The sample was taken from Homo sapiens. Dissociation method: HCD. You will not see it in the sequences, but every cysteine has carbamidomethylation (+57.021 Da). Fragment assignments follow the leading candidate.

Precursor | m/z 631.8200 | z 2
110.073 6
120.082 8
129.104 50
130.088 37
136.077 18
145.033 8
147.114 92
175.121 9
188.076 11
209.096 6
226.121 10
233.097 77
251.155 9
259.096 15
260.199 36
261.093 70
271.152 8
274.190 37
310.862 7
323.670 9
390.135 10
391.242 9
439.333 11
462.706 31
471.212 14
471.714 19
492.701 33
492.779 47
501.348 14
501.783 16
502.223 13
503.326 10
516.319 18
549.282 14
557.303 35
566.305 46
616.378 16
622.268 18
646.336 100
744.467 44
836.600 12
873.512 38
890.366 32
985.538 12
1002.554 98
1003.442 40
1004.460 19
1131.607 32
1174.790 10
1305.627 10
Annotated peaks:
1002.554: y8+
147.114: y1+
233.097: a2+
261.093: b2+
129.104: y1-H2O+
492.779: y8-H2O++
566.305: y9++
744.467: y6+
1003.442: b8+
873.512: y7+
130.088: y1-NH3+
260.199: y2+
557.303: y9-H2O++
1131.607: y9+
890.366: b7+
616.378: y5+
501.783: y8++
259.096: internal EE
501.348: y4+
502.223: b8++
985.538: y8-NH3+
390.135: b3+
Candidate sequences: {"MEEEKDQLIK": 0.99}
Modifications: none; Elemental formula: C53H91N13O20S; Monoisotopic mass: 1261.6224 Da; Error: +2.4 ppm; Matched intensity: 65%; Bonds covered: 9 of 9; From protein: Intraflagellar transport protein 81 homolog (IFT81, Q8WYA0); Order taken from the database: none